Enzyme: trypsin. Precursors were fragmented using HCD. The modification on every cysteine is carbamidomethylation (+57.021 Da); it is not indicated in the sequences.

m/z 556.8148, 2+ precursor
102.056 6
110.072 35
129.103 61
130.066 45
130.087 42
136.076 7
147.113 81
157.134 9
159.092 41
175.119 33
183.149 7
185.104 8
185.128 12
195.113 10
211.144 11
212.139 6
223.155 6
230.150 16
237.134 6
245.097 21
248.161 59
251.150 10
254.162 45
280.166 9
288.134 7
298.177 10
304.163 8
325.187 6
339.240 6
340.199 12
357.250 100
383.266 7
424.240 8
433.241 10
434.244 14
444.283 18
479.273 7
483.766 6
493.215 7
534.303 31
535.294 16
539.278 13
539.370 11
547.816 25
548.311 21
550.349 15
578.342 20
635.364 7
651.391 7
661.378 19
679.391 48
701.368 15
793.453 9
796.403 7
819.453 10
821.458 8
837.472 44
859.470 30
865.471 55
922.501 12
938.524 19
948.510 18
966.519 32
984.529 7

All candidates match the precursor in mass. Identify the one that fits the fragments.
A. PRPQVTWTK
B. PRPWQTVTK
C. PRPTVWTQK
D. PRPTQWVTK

A, which is PRPQVTWTK. The b and y ion matches total 14 for A, 8 for B, 6 for C and 9 for D.

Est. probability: 0.99
Peak assignments:
147.113,y1
248.161,y2
434.244,y3
535.294,y4
859.470,y7
254.162,b2
479.273,b4
578.342,b5
679.391,b6
340.199,b6²⁺
865.471,b7
433.241,b7²⁺
966.519,b8
483.766,b8²⁺
129.103,y1-H2O
130.087,y1-NH3
230.150,y2-H2O
237.134,b2-NH3
661.378,b6-H2O
948.510,b8-H2O
550.349,a5
651.391,a6
837.472,a7
938.524,a8
547.816,prec-H2O²⁺
288.134,int(TW)
325.187,int(PQV)
159.092,immonium W